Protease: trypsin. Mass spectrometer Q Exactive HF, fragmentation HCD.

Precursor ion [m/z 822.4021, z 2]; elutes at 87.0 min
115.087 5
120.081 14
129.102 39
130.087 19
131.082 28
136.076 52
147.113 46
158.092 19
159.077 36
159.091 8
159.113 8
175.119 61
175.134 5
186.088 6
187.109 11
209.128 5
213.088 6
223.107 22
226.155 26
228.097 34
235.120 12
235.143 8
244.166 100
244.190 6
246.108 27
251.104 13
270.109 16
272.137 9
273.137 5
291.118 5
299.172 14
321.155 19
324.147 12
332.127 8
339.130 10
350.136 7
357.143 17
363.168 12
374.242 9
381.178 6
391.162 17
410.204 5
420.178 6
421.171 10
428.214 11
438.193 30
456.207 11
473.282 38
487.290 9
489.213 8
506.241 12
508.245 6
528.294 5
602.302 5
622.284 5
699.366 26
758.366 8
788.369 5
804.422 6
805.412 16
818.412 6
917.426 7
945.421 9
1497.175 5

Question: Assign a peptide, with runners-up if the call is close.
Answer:
1. SASYVNWHPDGSVPK (99%)

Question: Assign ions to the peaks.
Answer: y1-H2O+ (129.102), y1-NH3+ (130.087), a2+ (131.082), Imm-Y (136.076), y1+ (147.113), b2+ (159.077), Imm-W (159.091), internal SV-CO (159.113), internal SV (187.109), internal PD (213.088), internal SY-CO (223.107), y2-H2O+ (226.155), b3-H2O+ (228.097), internal HP (235.120), y2+ (244.166), b3+ (246.108), internal SY (251.104), internal PDG (270.109), internal WH (324.147), internal PDGS (357.143), b4-H2O+ (391.162), y8-NH3++ (410.204), internal PDGSV (456.207), y5+ (487.290), b5+ (508.245), b6+ (622.284), y7+ (699.366), y8-H2O+ (818.412), a8+ (917.426), b8+ (945.421)

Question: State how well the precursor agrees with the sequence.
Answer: Calculation gives m/z 822.3943, hence an error of +9.5 ppm.

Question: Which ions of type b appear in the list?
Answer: b2, b3, b5, b6 and b8.